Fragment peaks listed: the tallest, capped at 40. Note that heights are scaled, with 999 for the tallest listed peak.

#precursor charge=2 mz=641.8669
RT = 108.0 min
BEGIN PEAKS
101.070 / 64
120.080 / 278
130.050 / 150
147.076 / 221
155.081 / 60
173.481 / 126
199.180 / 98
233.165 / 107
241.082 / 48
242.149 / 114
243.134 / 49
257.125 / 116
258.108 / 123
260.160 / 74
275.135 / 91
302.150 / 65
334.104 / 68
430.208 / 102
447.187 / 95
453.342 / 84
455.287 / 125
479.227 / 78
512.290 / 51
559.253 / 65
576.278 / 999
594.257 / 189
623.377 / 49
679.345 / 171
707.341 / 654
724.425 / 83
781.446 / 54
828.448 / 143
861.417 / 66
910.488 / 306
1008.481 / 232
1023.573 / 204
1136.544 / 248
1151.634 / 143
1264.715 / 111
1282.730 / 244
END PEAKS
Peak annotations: 260.16 y2 | 828.45 y8 | 455.29 b4 | 623.38 b6 | 724.43 b7 | 781.45 b8 | 910.49 b9 | 1023.57 b10 | 1151.63 b11 | 242.15 y2-H2O | 243.13 y2-NH3 | 199.18 a2 | 1282.73 prec | 101.07 immonium Q
Match: LLLDPATGELQL - 0.99
PTMs: none | Chemical formula: C58H99N13O19 | Share of listed intensity explained: 28% | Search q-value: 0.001

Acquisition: The sample was obtained from Homo sapiens. Sample details: run type: fraction series; strain: SK-N-MC expressing HLA-A*02:01; material: cells; health: Ewing sarcoma; treatment: untreated; extract: HLA class I peptides (bb7.2 immunoprecipitation); fraction: 7. Enzyme field: none; sample not digested. Data acquired on Orbitrap Fusion.